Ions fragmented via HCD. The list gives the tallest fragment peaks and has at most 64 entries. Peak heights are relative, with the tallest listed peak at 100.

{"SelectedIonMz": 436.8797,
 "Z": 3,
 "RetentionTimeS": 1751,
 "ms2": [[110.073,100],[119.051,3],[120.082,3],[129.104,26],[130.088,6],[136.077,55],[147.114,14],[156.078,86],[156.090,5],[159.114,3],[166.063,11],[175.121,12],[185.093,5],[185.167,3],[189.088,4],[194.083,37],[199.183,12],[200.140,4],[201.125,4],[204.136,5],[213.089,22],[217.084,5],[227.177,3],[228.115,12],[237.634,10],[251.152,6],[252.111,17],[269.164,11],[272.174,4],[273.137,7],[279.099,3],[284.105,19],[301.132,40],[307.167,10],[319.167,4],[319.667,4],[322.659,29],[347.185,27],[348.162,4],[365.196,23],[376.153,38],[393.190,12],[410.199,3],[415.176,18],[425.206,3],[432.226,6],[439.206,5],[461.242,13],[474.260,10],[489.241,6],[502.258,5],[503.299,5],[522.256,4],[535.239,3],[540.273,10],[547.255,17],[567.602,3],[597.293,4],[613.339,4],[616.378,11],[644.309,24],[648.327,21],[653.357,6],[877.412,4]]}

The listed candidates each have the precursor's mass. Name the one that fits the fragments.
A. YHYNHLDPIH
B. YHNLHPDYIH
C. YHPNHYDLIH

Candidate B: YHNLHPDYIH. Count the b and y ions that match: 3 for A, 10 for B and 3 for C.

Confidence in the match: 99%
Ion assignments: y1 = 156.078, y2 = 269.164, y3 = 432.226, y4 = 547.255, y5 = 644.309, y5 2+ = 322.659, b2 = 301.132, b3 = 415.176, b7 = 877.412, b7 2+ = 439.206, y2-H2O = 251.152, a2 = 273.137, int. PD-CO = 185.093, int. PD = 213.089, int. HN = 252.111, int. DY = 279.099, int. HNL = 365.196, int. PDY = 376.153, int. PDYI = 489.241, int. HNLH = 502.258, immonium H = 110.073, immonium Y = 136.077